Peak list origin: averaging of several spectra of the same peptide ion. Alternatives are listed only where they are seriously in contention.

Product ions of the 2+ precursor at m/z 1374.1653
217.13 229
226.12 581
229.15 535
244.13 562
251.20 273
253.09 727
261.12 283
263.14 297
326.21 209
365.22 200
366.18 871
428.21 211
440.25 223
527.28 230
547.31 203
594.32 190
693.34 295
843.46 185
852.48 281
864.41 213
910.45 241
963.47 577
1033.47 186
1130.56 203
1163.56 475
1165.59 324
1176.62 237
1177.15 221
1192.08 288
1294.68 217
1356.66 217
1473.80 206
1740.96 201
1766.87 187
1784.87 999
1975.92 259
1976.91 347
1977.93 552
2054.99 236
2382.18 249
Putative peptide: DHLPMVGNVPDYDATLVEYASLAEK (0.90)
Mods: none
Matched intensity: 40%
Bonds covered: 8 of 24
Peak labels:
mz,ion
547.31,y5
910.45,y8 +EYA
1294.68,y12
1784.87,y16
2054.99,y19 +GNV
2382.18,y22 +PMV
253.09,b2 +DH
366.18,b3 +L
693.34,b6 +PMV
864.41,b8 +GN
963.47,b9 +V
1766.87,y16-H2O
1192.08,b22-H2O^2+

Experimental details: This one is from Escherichia coli. Dissociation method: HCD.